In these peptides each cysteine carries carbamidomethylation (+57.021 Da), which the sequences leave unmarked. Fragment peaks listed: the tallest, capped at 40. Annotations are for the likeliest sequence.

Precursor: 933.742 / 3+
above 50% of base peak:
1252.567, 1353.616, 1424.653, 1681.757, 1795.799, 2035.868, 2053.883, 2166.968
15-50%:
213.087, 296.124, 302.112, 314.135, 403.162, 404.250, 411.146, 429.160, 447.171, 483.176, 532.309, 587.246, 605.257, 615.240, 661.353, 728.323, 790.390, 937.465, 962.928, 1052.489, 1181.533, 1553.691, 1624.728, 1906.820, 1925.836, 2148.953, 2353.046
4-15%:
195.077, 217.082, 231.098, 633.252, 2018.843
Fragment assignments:
y19	2166.968
y18	2053.883
y11	1353.616
y10	1252.567
y12	1424.653
y18-H2O	2035.868
y15	1681.757
y16	1795.799
y13	1553.691
b5-H2O	615.240
b4-H2O	429.160
y9	1181.533
y8	1052.489
y17-H2O	1906.820
y7	937.465
y20	2353.046
b2-H2O	213.087
y14	1624.728
y5	661.353
y6	790.390
int(DW)	302.112
y17++	962.928
int(TDW)	403.162
y19-H2O	2148.953
y3	404.250
y4	532.309
a5	605.257
b3-H2O	314.135
b6-H2O	728.323
b4	447.171
b5	633.252
int(TD)	217.082
b2	231.098
Leading candidate: ETTDWLEENGAEATAEDFEEQKEK (near certain, 99%)
Modified residues: none | Chemical formula: C118H175N29O50 | Monoisotopic mass: 2798.2043 Da | Intensity explained: 89% | Bond coverage: 19 of 23 | Order not shown by the fragments: E1-T2, T3-D4, K22-K24

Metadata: The sample derives from Verticillium dahliae JR2. Conditions of this sample: strain: JR2; material: mycelium; medium: simulated xylem medium; time: 2 days; extract: GFP pull-down eluate. Proteolysis: trypsin. For these measurements the instrument was Q Exactive HF. Where isotope peaks gave a fragment's charge, it was converted to its singly charged m/z.